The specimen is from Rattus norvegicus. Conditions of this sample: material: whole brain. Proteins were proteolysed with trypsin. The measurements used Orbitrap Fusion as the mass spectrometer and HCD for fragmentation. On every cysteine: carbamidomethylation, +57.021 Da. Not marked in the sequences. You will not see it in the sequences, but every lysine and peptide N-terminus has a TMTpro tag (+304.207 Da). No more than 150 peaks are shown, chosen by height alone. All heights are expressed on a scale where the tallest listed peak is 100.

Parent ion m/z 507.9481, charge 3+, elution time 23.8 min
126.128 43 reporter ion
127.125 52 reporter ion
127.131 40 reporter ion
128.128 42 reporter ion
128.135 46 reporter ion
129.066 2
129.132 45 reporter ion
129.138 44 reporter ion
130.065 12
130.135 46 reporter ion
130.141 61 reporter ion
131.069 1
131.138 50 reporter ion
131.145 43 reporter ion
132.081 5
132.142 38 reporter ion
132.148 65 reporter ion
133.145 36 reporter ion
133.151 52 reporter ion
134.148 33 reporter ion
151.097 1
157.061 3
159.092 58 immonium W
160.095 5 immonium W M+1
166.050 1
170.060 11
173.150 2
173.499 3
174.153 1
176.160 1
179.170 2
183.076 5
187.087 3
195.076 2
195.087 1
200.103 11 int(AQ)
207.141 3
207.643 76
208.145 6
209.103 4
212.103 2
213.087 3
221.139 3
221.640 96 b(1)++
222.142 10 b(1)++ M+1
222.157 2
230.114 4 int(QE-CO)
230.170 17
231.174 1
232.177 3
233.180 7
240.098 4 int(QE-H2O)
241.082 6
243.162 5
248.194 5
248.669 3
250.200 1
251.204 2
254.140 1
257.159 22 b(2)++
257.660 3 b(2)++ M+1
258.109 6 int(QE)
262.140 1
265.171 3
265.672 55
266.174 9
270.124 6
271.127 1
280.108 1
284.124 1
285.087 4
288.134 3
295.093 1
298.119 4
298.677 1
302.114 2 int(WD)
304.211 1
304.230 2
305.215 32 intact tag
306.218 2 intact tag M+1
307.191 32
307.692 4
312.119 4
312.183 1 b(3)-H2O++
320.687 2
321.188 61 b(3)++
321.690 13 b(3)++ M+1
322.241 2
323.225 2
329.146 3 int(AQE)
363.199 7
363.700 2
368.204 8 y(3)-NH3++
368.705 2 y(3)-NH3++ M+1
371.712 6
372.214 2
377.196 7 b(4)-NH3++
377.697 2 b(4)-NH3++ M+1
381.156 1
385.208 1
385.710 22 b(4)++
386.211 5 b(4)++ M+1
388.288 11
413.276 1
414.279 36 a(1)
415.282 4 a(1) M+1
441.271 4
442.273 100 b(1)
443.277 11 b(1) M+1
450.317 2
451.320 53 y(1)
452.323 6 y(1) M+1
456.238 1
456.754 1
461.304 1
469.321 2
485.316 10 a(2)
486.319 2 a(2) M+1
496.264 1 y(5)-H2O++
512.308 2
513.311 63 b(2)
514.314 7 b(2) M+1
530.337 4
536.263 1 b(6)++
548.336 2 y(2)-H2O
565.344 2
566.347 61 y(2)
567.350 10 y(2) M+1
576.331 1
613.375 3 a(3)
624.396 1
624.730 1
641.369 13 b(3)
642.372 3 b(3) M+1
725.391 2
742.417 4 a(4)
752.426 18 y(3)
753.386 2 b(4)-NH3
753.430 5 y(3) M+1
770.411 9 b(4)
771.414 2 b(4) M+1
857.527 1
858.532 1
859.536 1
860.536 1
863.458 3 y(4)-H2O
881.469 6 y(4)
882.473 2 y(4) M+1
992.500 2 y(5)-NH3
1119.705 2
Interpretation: HAQEWDK (almost certain)
Mods: only the fixed ones | Theoretical neutral mass: 1520.8233 Da | Precursor error: -0.5 ppm | Backbone bonds with an ion: 6 of 6 | Protein's organism: Rattus norvegicus | Precursor neutral mass: 1520.822 Da | Stretches of unproven order: none